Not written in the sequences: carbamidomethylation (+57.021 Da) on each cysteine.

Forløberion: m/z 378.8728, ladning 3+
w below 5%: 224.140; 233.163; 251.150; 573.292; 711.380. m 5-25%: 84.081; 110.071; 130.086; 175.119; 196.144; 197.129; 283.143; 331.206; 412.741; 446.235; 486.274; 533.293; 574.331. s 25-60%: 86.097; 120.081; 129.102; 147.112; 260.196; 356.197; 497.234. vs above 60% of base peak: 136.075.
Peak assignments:
175.119 → y1
331.206 → y3
446.235 → y4
574.331 → y5
711.380 → y6
356.197 → y6^2+
412.741 → y7^2+
486.274 → y8^2+
283.143 → a2
251.150 → int. IH
84.081 → imm. K-17
86.097 → imm. L/I
110.071 → imm. H
120.081 → imm. F
136.075 → imm. Y
Top candidate: YFIHKDGVR
Certainty: 99%
Mods: none; Error: -1.4 ppm; From protein: Ribonucleoside-diphosphate reductase (nrdA, Q88NM8); Species: Pseudomonas putida; Observed mass: 1133.597 Da; Residues the ladder does not order: G7-V8

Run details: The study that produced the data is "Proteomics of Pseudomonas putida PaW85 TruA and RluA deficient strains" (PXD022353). Biological source: Pseudomonas putida KT2440. Recorded for this sample: strain: PaW85 (KT2440 isogenic); material: whole cells; genotype: rluA deletion; medium: M9 glucose + casamino acids; time: mid-log phase. Protein cleavage by trypsin. Acquisition was done on LTQ Orbitrap XL.